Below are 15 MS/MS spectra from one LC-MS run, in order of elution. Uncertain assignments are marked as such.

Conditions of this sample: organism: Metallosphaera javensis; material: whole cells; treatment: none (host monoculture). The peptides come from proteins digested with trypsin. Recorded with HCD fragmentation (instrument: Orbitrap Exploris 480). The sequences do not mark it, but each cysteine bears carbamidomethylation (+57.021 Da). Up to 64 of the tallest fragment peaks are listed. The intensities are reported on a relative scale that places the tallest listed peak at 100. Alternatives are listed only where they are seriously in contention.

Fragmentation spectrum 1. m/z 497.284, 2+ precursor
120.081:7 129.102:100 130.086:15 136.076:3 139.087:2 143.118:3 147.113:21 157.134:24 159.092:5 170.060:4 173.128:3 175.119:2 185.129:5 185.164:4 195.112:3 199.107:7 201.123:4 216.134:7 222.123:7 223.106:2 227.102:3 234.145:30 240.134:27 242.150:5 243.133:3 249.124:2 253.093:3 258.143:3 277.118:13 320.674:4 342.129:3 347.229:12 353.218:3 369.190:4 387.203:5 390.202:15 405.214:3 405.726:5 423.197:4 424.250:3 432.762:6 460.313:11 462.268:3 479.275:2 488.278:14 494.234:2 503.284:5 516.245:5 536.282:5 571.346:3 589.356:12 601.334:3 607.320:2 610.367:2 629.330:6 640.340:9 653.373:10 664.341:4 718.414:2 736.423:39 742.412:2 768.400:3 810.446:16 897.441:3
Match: no peptide assigned

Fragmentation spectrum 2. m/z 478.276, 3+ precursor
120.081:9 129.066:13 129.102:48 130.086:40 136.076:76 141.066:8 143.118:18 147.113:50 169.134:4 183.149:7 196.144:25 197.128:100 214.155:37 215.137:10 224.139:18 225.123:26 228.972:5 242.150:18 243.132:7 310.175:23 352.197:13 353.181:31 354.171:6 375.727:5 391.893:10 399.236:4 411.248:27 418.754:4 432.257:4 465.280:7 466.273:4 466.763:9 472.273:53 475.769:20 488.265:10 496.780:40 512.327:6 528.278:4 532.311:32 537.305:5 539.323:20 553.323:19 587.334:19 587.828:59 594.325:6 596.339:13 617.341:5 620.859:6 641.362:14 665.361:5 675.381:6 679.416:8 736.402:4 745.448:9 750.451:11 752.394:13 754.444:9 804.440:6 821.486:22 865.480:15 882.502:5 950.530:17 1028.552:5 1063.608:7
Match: QLQLEAAK[+14.0157]NIYK (probable)
Formula: C65H109N17O19
Calculated monoisotopic mass: 1431.8086 Da
Identified fragments: y(1)-H2O at 129.102; y(1)-NH3 at 130.086; imm(Y) at 136.076; y(1) at 147.113; a(2) at 214.155; int. LE-CO at 215.137; b(2)-H2O at 224.139; b(2)-NH3 at 225.123; b(2) at 242.150; int. LE at 243.132; y(2) at 310.175; b(3)-H2O at 352.197; b(3)-NH3 at 353.181; y(6)++ at 375.727; int. AAK[+14.0157]N at 399.236; y(7)++ at 411.248; b(4)-H2O at 465.280; y(8)-H2O++ at 466.763; precursor-H2O+++ at 472.273; y(8)++ at 475.769; b(9)-H2O++ at 496.780; y(9)++ at 532.311; y(4) at 537.305; b(10)-H2O++ at 553.323; y(10)-H2O++ at 587.334; y(10)-NH3++ at 587.828; b(5)-H2O at 594.325; y(10)++ at 596.339; b(6)-H2O at 665.361; y(5) at 679.416; b(7)-H2O at 736.402; y(6) at 750.451; y(7) at 821.486; y(8) at 950.530; y(9) at 1063.608

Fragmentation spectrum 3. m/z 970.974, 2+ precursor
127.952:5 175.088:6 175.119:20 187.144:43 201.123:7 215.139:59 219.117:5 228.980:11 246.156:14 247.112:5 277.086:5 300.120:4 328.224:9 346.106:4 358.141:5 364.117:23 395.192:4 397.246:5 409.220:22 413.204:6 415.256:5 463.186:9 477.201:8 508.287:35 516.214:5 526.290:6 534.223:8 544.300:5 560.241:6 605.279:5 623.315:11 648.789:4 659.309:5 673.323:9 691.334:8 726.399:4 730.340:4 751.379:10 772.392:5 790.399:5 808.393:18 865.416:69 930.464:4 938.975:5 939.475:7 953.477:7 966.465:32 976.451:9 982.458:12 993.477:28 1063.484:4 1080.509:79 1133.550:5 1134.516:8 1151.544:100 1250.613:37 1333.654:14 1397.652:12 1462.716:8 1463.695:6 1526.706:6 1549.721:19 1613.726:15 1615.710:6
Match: no reliable match

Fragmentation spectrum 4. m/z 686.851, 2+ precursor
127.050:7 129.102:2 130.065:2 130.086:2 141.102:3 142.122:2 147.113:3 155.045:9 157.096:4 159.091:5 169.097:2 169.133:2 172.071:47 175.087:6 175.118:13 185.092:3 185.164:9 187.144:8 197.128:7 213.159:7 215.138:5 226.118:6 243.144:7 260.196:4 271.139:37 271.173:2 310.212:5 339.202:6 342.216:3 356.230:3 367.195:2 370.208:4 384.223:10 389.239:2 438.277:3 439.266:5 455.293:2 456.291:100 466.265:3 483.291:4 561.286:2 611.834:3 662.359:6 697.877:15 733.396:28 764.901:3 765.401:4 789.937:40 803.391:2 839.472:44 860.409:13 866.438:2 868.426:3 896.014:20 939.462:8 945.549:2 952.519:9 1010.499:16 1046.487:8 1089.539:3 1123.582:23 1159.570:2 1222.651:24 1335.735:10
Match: unidentified

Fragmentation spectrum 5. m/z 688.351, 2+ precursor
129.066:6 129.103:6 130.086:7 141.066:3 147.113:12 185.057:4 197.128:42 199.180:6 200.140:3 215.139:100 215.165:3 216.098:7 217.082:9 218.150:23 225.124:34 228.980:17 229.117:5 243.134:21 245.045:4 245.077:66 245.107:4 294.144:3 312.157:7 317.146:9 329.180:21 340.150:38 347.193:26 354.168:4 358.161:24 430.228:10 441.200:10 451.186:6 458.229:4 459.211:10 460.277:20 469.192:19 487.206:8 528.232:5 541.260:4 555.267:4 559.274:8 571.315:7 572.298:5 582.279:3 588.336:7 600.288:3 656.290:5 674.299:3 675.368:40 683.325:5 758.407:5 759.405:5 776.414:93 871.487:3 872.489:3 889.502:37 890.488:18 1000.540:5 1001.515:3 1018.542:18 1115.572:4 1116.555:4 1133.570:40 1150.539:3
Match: unidentified

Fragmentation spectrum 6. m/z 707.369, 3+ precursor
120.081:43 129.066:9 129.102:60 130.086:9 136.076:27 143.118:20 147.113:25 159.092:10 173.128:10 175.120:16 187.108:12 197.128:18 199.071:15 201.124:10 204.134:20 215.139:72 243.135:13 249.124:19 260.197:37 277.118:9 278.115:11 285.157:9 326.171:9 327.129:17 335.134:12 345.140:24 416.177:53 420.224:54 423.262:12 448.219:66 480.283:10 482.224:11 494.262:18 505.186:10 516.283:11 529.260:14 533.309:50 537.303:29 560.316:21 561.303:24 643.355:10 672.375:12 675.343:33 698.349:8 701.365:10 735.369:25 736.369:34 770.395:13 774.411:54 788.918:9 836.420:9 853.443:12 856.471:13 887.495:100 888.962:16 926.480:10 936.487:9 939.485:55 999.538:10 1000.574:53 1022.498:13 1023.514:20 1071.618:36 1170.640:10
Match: EITAEALK[+14.0157]EVWKPEYDGK (possible) / EITAEALKE[+14.0157]VWKPEYDGK (unlikely)
The fragments leave the site open.
Identified fragments for the leading candidate: y(1)-H2O at 129.102; y(1)-NH3 at 130.086; imm(Y) at 136.076; y(1) at 147.113; imm(W) at 159.092; y(2)-NH3 at 187.108; y(2) at 204.134; a(2) at 215.139; b(2) at 243.135; b(3)-H2O at 326.171; y(4) at 482.224; precursor-H2O+++ at 701.365; y(13)++ at 788.918; y(7) at 836.420; y(14)++ at 853.443; y(15)++ at 888.962; y(16)++ at 939.485; b(9) at 999.538; y(8) at 1022.498

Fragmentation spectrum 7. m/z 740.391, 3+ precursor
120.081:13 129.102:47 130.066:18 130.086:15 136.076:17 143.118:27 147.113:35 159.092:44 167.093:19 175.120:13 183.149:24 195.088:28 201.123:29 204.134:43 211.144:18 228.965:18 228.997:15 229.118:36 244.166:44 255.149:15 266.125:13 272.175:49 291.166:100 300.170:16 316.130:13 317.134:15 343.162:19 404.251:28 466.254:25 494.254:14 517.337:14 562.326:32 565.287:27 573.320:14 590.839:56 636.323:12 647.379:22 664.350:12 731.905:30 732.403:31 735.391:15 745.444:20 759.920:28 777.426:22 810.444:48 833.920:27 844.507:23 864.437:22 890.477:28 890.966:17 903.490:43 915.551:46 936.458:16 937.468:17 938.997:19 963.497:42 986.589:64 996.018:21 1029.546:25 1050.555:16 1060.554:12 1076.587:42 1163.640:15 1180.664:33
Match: VENAWTTVFK[+14.0157]GQVQLNAGSR (unlikely)
Identified fragments: imm(F) at 120.081; imm(W) at 159.092; y(1) at 175.120; a(2) at 201.123; b(2) at 229.118; y(6)-H2O++ at 300.170; b(3) at 343.162; y(18)+++ at 664.350; y(14)++ at 759.920; y(15)++ at 810.444; y(16)++ at 903.490; y(17)++ at 938.997; y(18)++ at 996.018; y(10) at 1029.546; y(19)++ at 1060.554

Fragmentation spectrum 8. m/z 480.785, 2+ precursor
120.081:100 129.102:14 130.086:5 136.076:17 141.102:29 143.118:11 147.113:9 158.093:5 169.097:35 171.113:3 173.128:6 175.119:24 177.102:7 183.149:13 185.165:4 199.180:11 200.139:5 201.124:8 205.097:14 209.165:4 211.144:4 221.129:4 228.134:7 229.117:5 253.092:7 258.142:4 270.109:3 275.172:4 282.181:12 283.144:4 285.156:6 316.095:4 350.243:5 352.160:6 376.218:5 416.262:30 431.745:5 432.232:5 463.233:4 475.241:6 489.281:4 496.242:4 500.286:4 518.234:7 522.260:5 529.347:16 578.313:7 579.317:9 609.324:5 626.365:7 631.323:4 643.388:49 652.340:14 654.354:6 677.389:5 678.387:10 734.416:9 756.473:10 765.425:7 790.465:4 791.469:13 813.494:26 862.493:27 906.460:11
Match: FGINLGLAR (confident)
Formula: C44H73N13O11
Calculated monoisotopic mass: 959.5553 Da
Identified fragments: imm(F) at 120.081; int. GI-CO at 143.118; y(1)-NH3 at 158.093; int. GI at 171.113; y(1) at 175.119; a(2) at 177.102; int. IN-CO at 200.139; b(2) at 205.097; int. IN at 228.134; int. GIN at 285.156; y(4) at 416.262; y(5) at 529.347; y(6)-NH3 at 626.365; y(6) at 643.388; y(7) at 756.473; y(8) at 813.494

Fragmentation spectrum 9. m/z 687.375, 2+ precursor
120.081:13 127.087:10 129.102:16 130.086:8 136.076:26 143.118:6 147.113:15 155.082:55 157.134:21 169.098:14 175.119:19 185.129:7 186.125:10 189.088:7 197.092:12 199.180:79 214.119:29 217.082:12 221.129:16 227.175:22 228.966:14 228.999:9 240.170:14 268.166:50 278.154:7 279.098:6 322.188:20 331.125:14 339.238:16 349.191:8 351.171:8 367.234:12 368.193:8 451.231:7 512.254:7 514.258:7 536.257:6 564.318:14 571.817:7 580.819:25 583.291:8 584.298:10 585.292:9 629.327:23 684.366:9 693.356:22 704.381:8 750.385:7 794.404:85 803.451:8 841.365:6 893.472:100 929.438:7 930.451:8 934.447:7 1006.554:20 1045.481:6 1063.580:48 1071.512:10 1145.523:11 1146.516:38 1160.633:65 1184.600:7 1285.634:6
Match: unidentified

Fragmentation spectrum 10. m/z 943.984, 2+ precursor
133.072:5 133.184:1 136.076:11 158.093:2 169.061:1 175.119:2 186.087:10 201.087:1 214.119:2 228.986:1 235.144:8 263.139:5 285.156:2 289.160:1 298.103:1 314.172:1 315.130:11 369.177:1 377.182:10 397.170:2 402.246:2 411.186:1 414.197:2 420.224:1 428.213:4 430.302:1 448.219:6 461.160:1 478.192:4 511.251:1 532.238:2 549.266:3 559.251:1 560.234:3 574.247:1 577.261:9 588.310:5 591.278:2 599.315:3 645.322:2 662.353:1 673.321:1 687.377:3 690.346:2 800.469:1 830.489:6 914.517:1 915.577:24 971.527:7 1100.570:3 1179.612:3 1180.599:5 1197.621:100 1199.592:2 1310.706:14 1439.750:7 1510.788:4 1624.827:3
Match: none found

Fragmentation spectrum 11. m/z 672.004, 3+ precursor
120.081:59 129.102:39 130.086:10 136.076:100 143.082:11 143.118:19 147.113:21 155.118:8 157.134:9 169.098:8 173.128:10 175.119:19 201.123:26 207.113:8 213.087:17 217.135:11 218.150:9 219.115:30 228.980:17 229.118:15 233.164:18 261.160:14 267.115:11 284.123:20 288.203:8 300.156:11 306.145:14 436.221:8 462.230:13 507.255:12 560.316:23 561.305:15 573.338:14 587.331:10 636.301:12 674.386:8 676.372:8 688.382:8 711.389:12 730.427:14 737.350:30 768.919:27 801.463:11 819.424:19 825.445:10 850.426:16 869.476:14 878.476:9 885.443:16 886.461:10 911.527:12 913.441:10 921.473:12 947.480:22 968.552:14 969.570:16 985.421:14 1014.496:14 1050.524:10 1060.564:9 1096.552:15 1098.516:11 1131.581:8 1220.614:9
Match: AAYMLDKGIEALTEASMAK as its M+1 isotope (confident)
Formula: C87H145N21O29S2
Calculated monoisotopic mass: 2011.9958 Da
Identified fragments: y(1)-H2O at 129.102; y(1)-NH3 at 130.086; imm(Y) at 136.076; b(2) at 143.082; y(1) at 147.113; y(2)-NH3 at 201.123; y(2) at 218.150; int. GIE at 300.156; b(3) at 306.145; y(4) at 436.221; y(5) at 507.255; y(6) at 636.301; y(7) at 737.350; b(8) at 850.426; y(9) at 921.473; y(10) at 1050.524; y(12) at 1220.614

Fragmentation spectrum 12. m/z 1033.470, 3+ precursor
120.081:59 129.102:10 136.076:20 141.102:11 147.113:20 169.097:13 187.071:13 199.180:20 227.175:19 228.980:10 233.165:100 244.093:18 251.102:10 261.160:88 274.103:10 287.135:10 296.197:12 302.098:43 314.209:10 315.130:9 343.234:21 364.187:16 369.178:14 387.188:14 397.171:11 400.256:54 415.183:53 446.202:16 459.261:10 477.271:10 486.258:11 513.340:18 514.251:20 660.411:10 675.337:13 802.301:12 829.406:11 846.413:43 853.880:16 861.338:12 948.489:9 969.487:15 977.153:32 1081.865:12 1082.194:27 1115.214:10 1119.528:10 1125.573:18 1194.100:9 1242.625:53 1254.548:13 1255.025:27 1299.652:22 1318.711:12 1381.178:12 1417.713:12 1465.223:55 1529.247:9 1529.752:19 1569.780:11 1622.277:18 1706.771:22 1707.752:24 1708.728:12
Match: LLSYLPSNNMEEPPFMDTGDPADREMK as its M+1 isotope (probable)
Formula: C133H205N33O46S3
Calculated monoisotopic mass: 3096.3879 Da
Identified fragments: imm(F) at 120.081; y(1)-H2O at 129.102; imm(Y) at 136.076; y(1) at 147.113; a(2) at 199.180; b(2) at 227.175; int. DTG at 274.103; b(3)-H2O at 296.197; b(3) at 314.209; int. LSY at 364.187; b(4)-H2O at 459.261; b(4) at 477.271; y(7) at 846.413; y(15)++ at 853.880; y(10) at 1119.528; y(22)++ at 1254.548; y(15) at 1706.771

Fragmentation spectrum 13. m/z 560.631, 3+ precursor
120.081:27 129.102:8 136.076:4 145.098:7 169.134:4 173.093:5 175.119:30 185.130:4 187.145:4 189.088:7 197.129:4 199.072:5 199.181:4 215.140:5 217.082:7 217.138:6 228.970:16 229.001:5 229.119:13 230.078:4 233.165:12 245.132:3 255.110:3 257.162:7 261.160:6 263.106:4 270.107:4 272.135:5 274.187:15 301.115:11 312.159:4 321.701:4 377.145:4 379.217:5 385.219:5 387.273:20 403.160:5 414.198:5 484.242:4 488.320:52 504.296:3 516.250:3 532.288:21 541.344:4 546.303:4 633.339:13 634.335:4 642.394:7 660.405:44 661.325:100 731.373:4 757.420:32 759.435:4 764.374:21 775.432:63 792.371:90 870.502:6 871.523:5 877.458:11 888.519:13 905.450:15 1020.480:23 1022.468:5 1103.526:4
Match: DRLFEMLDTATLVR (confident)
Formula: C73H122N20O23S
Calculated monoisotopic mass: 1678.8712 Da
Identified fragments: imm(F) at 120.081; int. TA-CO at 145.098; int. TA at 173.093; y(1) at 175.119; int. TL-CO at 187.145; int. DT-CO at 189.088; int. TL-H2O at 197.129; int. DT-H2O at 199.072; int. TL at 215.140; int. DT at 217.082; int. ML-CO at 217.138; int. LD at 229.119; int. LF-CO at 233.165; int. ML at 245.132; b(2)-NH3 at 255.110; y(2)-NH3 at 257.162; int. LF at 261.160; b(2) at 272.135; y(2) at 274.187; y(6)-H2O++ at 321.701; y(7)-H2O++ at 379.217; b(3) at 385.219; y(3) at 387.273; y(4) at 488.320; a(4) at 504.296; b(4) at 532.288; y(5)-H2O at 541.344; int. RLFE at 546.303; a(5) at 633.339; y(6)-H2O at 642.394; y(6) at 660.405; b(5) at 661.325; y(7)-H2O at 757.420; a(6) at 764.374; y(7) at 775.432; b(6) at 792.371; y(8)-H2O at 870.502; a(7) at 877.458; y(8) at 888.519; b(7) at 905.450; b(8) at 1020.480; b(9)-H2O at 1103.526

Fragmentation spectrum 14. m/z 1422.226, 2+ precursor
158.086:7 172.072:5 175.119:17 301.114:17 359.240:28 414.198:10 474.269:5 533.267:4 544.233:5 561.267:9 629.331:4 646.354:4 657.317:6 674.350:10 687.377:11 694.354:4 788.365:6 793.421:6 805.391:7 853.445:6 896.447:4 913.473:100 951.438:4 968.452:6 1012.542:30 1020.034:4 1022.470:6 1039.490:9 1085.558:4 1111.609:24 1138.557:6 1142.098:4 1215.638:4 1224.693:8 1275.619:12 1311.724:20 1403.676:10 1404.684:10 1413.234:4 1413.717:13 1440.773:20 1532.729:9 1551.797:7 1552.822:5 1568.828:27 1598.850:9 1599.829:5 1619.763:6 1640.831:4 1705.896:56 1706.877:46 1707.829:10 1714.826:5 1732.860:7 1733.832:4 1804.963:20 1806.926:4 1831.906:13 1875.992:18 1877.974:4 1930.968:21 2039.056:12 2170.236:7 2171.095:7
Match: GNE[+14.0157]VFLMYAVHQESIVVPENVDAIR (unlikely)
Identified fragments: b(2) at 172.072; y(1) at 175.119; y(3) at 359.240; b(4) at 414.198; y(4) at 474.269; b(5)-NH3 at 544.233; b(5) at 561.267; a(6) at 646.354; b(6)-NH3 at 657.317; b(6) at 674.350; y(6) at 687.377; b(7)-NH3 at 788.365; b(7) at 805.391; y(15)++ at 853.445; y(8)-NH3 at 896.447; y(8) at 913.473; b(8)-NH3 at 951.438; b(8) at 968.452; y(9) at 1012.542; y(18)++ at 1020.034; b(9)-NH3 at 1022.470; b(9) at 1039.490; y(19)++ at 1085.558; y(10) at 1111.609; b(10) at 1138.557; y(20)++ at 1142.098; y(21)++ at 1215.638; y(11) at 1224.693; b(11) at 1275.619; y(12) at 1311.724; b(12) at 1403.676; b(12) isotope at 1404.684; precursor-H2O++ at 1413.234; precursor-NH3++ at 1413.717; y(13) at 1440.773; b(13) at 1532.729; y(14)-NH3 at 1551.797; y(14) at 1568.828; b(14) at 1619.763; y(15) at 1705.896; b(15)-H2O at 1714.826; y(16) at 1804.963; b(16) at 1831.906; y(17) at 1875.992; b(17) at 1930.968; y(18) at 2039.056

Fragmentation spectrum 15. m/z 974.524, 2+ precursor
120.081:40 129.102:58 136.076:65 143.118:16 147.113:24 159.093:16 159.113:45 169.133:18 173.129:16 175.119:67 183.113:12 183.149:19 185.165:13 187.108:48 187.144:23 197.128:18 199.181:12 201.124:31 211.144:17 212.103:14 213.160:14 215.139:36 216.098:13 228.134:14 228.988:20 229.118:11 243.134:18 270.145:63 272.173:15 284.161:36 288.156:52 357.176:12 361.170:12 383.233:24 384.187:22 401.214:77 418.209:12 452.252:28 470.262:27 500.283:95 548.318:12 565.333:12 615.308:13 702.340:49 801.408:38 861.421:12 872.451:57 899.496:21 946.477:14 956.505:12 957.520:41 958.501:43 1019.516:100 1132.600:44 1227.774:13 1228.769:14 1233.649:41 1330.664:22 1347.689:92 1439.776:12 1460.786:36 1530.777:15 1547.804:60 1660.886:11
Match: unassigned